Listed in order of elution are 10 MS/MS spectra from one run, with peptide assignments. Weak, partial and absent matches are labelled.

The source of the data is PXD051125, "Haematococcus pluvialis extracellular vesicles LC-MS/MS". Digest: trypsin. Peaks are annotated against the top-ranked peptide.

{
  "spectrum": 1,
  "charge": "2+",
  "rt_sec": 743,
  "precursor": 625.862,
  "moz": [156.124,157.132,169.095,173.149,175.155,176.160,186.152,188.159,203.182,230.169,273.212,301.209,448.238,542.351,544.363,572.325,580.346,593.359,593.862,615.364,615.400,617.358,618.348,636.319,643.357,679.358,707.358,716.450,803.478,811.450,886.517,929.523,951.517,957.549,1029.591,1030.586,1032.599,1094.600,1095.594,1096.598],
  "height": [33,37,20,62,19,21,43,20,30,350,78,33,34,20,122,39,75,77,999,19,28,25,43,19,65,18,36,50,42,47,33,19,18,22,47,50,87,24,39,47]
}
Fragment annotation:
593.862	prec-CH4SO++
230.169	tag ion
544.363	y3+
273.212	a1+
643.357	b5-CH4SO+
716.450	y5+
811.450	b7-CH4SO+
803.478	y6+
572.325	b4-CH4SO+
707.358	b5+
448.238	b2+
886.517	y7-CH4SO+
301.209	b1+
615.400	y4+
636.319	b4+
679.358	a5+
Assignment: [TMT6plex]-AM[Oxidation]STAPAK[TMT6plex] (prob. 85%)
Molecular formula: C48[13C]8H97N11[15N]2O16S
Theoretical neutral mass: 1249.7106 Da
Bond coverage: 5 of 7
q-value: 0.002
Observed mass: 1249.709 Da

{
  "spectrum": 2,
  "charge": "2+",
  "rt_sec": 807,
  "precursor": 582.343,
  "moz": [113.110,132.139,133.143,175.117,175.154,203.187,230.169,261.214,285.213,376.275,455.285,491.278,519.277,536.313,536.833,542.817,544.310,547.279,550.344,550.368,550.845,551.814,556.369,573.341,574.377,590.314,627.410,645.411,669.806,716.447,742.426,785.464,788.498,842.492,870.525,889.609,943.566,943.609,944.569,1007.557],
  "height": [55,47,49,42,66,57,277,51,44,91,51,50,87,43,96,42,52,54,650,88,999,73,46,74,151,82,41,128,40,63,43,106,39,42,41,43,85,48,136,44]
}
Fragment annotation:
550.344	prec-CH4SO++
230.169	tag ion
574.377	y3+
645.411	y4+
376.275	y1+
519.277	b3+
590.314	b4+
573.341	prec-H2O++
716.447	y5+
491.278	a3+
Assignment: [TMT6plex]-M[Oxidation]AAATPK[TMT6plex] (prob. 60%)
Observed mass: 1162.671 Da

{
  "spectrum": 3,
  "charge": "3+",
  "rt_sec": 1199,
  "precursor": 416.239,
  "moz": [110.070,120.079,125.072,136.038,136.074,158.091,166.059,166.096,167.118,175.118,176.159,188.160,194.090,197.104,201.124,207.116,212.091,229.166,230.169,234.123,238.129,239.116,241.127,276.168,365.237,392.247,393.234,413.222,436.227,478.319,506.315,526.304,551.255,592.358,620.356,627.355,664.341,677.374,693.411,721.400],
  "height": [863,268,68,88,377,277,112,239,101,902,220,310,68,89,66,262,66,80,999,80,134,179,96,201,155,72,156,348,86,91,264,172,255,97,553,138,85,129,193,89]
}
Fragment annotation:
230.169	tag ion
175.118	y1+
110.070	Imm-H
620.356	b3+
136.074	Imm-Y
413.222	y3+
158.091	y1-NH3+
506.315	b2+
207.116	y3++
276.168	y2+
693.411	a4+
526.304	y4+
393.234	b1+
365.237	a1+
627.355	y5+
592.358	a3+
478.319	a2+
721.400	b4+
Assignment: [TMT6plex]-YLNTLHTR (prob. 95%)
Molecular formula: C53[13C]4H92N15[15N]O15
Theoretical neutral mass: 1245.7033 Da
Bond coverage: 7 of 7
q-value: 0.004
Observed mass: 1245.695 Da

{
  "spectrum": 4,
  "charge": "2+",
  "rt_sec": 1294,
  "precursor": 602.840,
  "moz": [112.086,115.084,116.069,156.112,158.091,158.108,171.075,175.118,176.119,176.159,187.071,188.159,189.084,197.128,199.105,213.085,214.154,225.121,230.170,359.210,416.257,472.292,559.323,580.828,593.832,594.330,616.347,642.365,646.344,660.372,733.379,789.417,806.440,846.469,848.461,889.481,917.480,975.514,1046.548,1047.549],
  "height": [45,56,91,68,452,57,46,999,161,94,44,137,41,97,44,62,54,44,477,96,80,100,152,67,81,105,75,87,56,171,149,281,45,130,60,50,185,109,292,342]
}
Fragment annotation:
175.118	y1+
230.170	tag ion
158.091	y1-NH3+
789.417	b5+
917.480	b6+
660.372	b4+
176.119	y1+ 13C
559.323	b3+
733.379	y6+
846.469	y7+
594.330	prec-NH3++
472.292	b2+
359.210	b1+
642.365	b4-H2O+
593.832	prec-H2O++
416.257	y3+
646.344	y5+
889.481	a6+
171.075	internal-ST-H2O
112.086	Imm-R-NH3
189.084	internal-ST
Assignment: [TMT6plex]-ELSTEQLR (prob. 95%)
Molecular formula: C48[13C]4H90N13[15N]O18
Theoretical neutral mass: 1203.6662 Da
Bond coverage: 7 of 7
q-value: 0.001
Observed mass: 1203.665 Da

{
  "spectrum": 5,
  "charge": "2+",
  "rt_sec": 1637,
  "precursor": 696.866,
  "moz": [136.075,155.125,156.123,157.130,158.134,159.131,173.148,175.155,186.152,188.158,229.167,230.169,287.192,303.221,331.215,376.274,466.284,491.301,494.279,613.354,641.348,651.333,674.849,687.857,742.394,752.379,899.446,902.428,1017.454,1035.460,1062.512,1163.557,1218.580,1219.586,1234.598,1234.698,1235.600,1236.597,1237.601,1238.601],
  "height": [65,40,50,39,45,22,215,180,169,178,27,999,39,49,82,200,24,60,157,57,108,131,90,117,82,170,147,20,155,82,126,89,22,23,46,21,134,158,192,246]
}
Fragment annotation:
230.169	tag ion
376.274	y1+
752.379	y4+
494.279	b2+
1017.454	b6+
899.446	y5+
651.333	y3+
1062.512	y6+
687.857	prec-H2O++
641.348	b3+
331.215	b1+
742.394	b4+
136.075	Imm-Y
491.301	y2+
613.354	a3+
303.221	a1+
466.284	a2+
902.428	b5+
Assignment: [TMT6plex]-TYFTC[Carbamidomethyl]DK[TMT6plex] (prob. 95%)
Molecular formula: C57[13C]8H99N11[15N]2O18S
Theoretical neutral mass: 1391.7161 Da
Bond coverage: 6 of 6
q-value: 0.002
Observed mass: 1391.717 Da

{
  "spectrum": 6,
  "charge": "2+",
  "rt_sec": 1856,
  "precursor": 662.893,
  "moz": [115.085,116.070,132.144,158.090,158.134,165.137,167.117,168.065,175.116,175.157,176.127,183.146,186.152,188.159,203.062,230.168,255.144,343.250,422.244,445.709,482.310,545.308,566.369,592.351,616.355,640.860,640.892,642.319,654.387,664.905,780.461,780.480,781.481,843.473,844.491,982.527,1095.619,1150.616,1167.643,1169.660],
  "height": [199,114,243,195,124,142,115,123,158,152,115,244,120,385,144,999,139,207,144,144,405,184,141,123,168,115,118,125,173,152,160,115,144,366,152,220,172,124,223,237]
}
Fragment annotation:
230.168	tag ion
482.310	y4+
843.473	b6+
982.527	y9+
343.250	b1+
158.090	y1-NH3+
545.308	b3+
654.387	prec-NH3++
616.355	b4+
175.116	y1+
255.144	y2-NH3+
780.480	y7+
Assignment: [TMT6plex]-LSDAVQPLPR (prob. 65%)
Observed mass: 1323.771 Da

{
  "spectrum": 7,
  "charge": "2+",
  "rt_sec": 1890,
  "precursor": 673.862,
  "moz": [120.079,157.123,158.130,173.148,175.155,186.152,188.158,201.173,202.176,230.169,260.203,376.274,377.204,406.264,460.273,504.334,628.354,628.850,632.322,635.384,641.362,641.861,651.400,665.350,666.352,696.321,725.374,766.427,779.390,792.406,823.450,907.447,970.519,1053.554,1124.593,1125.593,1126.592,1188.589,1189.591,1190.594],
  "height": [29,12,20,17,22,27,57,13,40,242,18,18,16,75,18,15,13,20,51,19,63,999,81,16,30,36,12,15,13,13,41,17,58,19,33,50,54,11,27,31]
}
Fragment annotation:
641.861	prec-CH4SO++
230.169	tag ion
651.400	y3+
970.519	y6+
632.322	b4-CH4SO+
823.450	y5+
696.321	b4+
120.079	Imm-F
376.274	y1+
460.273	b2-CH4SO+
907.447	b6-CH4SO+
377.204	b1+
665.350	prec-NH3++
504.334	y2+
766.427	y4+
779.390	b5-CH4SO+
Assignment: [TMT6plex]-M[Oxidation]FGDFQK[TMT6plex] (prob. 90%)
Molecular formula: C56[13C]8H97N11[15N]2O16S
Theoretical neutral mass: 1345.7106 Da
Bond coverage: 6 of 6
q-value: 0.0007
Observed mass: 1345.709 Da

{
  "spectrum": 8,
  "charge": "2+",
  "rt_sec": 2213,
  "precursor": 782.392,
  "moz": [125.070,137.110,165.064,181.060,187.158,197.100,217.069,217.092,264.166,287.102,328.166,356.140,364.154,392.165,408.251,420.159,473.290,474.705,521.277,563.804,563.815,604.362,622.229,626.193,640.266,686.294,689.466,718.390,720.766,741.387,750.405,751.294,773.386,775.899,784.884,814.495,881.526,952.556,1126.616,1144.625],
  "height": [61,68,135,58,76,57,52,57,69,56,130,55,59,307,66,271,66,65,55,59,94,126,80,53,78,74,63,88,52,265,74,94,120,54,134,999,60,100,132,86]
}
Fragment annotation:
814.495	y5+
392.165	a3+
420.159	b3+
604.362	y3+
773.386	prec-H2O++
1144.625	y7+
622.229	b4+
686.294	b5-CH4SO+
473.290	y2-NH3+
Assignment: [Acetyl]-M[Oxidation]MVW[Oxidation]QPINNK[TMT6plex] (prob. 40%) or [Acetyl]-MM[Oxidation]VW[Oxidation]QPINNK[TMT6plex] (prob. 40%)
The peaks do not settle the modification site.
Observed mass: 1562.769 Da

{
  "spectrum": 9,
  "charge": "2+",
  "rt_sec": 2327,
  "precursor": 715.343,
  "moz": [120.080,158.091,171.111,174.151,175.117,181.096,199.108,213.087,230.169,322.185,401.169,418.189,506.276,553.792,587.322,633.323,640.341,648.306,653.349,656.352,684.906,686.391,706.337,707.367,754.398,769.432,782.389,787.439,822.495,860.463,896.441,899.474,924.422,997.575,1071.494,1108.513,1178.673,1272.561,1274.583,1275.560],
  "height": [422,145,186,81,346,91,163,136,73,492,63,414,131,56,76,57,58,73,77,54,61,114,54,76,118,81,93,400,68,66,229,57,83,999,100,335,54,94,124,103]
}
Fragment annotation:
322.185	y2+
120.080	Imm-F
175.117	y1+
1108.513	b7+
896.441	b5+
158.091	y1-NH3+
506.276	b2+
754.398	a4+
1071.494	y8+
782.389	b4+
924.422	y7+
653.349	b3+
648.306	y5+
230.169	tag ion
706.337	prec-H2O++
Assignment: [TMT6plex]-EFFENPDFR (prob. 90%)
Molecular formula: C64[13C]4H93N14[15N]O19
Theoretical neutral mass: 1428.6877 Da
Bond coverage: 7 of 8
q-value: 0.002
Observed mass: 1428.671 Da

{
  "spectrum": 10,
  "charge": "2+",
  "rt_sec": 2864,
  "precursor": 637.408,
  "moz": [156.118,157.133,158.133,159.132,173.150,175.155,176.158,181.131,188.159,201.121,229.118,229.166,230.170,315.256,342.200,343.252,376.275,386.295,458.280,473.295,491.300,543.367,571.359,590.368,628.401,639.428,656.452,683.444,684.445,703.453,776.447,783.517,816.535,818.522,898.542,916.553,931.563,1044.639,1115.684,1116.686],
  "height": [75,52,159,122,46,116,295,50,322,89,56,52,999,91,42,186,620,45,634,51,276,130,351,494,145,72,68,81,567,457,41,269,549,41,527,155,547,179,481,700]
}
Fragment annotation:
230.170	tag ion
458.280	b2+
376.275	y1+
684.445	b4+
816.535	y5+
931.563	y6+
898.542	b6+
590.368	y3+
703.453	y4+
571.359	b3+
491.300	y2+
783.517	b5+
343.252	b1+
628.401	prec-H2O++
543.367	a3+
315.256	a1+
201.121	internal-DL-CO
656.452	a4+
229.118	internal-DL
473.295	y2-H2O+
342.200	internal-DLL
Assignment: [TMT6plex]-LDLLVDK[TMT6plex] (prob. 99%)
Molecular formula: C53[13C]8H106N10[15N]2O16
Theoretical neutral mass: 1272.8059 Da
Bond coverage: 6 of 6
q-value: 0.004
Observed mass: 1272.801 Da